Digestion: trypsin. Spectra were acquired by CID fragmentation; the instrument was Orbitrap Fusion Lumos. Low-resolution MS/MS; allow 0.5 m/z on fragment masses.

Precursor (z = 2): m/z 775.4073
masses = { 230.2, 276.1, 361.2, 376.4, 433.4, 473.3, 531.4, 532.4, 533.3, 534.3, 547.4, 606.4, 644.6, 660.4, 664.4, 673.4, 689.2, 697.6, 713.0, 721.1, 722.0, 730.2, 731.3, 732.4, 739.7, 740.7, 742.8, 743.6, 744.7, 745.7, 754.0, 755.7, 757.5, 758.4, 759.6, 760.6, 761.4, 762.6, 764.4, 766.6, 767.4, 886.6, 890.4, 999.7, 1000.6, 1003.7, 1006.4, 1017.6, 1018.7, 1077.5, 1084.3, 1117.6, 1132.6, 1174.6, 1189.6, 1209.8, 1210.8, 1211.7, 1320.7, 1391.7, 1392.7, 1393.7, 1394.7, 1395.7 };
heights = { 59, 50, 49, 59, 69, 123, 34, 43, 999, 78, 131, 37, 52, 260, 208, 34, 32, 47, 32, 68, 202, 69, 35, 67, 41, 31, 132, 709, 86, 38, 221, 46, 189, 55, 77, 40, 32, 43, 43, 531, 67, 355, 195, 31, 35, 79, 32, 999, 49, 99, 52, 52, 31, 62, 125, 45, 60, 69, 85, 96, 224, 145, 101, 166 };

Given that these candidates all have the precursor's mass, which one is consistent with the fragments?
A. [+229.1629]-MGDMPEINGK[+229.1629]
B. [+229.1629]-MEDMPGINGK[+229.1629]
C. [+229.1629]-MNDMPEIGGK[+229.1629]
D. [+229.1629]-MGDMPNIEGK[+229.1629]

A - [+229.1629]-MGDMPEINGK[+229.1629]. Counting the matched b and y ions gives 16 for A, 11 for B, 8 for C and 12 for D.

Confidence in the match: 99%
What each peak is: 376.4 y1; 433.4 y2; 547.4 y3; 660.4 y4; 886.6 y6; 1017.6 y7; 1132.6 y8; 1189.6 y9; 361.2 b1; 533.3 b3; 664.4 b4; 761.4 b5; 890.4 b6; 1003.7 b7; 1117.6 b8; 1174.6 b9; 999.7 y7-H2O; 1000.6 y7-NH3; 766.6 precursor-H2O^2; 534.3 b3 isotope; 1018.7 y7 isotope